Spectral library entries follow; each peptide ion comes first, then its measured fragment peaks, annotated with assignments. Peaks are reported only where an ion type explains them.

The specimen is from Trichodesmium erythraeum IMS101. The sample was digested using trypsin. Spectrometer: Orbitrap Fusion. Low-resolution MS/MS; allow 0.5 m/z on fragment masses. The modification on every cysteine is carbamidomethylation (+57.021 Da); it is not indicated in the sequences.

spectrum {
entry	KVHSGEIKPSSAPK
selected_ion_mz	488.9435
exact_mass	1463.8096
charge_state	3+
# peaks
129.0  100% y1-H2O
586.2  88% y6
244.1  53% y2
619.4  28% y12 2+
751.3  27% b7
587.2  27% y6 isotope
471.2  19% y5-H2O
638.2  17% b6
752.3  14% b7 isotope
402.1  13% y4
879.4  13% b8
1100.6  11% y11
714.4  11% y7
611.2  10% b12 2+
357.6  10% y7 2+
315.1  9% y3
337.1  9% a3
228.1  8% b2
}
Conf.: firm, 99%

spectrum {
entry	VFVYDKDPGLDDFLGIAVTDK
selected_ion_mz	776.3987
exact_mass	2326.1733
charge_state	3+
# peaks
219.1  100% a2
703.3  82% y7
247.1  81% b2
363.1  50% y3
704.3  44% y7 isotope
533.2  42% y5
816.4  37% y8
462.2  23% y4
1461.6  21% y14 isotope
817.4  20% y8 isotope
262.1  19% y2
1460.6  19% y14
867.3  18% b7
1364.5  15% b12
646.2  14% y6
244.1  14% y2-H2O
534.2  14% y5 isotope
1193.5  13% y11
868.3  12% b7 isotope
136.0  11% imm Y
346.2  11% b3
1365.5  11% b12 isotope
1078.4  11% y10
1194.5  10% y11 isotope
963.4  9% y9
364.1  9% y3 isotope
147.1  8% y1
1079.4  8% y10 isotope
731.3  7% y14 2+
345.1  6% y3-H2O
}
Conf.: firm, 99%

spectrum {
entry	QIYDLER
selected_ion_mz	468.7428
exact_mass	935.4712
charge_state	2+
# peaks
695.3  100% y5
532.2  63% y4
417.2  60% y3
136.0  55% imm Y
696.3  48% y5 isotope
175.1  45% y1
214.1  24% a2
418.1  22% y3 isotope
502.1  15% b4-H2O
459.7  15% prec-H2O 2+
533.2  13% y4 isotope
158.0  12% y1-NH3
304.1  12% y2
515.2  11% y4-NH3
224.1  11% b2-H2O
400.2  11% y3-NH3
287.1  8% y2-NH3
157.1  7% y1-H2O
286.1  5% y2-H2O
}
Conf.: firm, 99%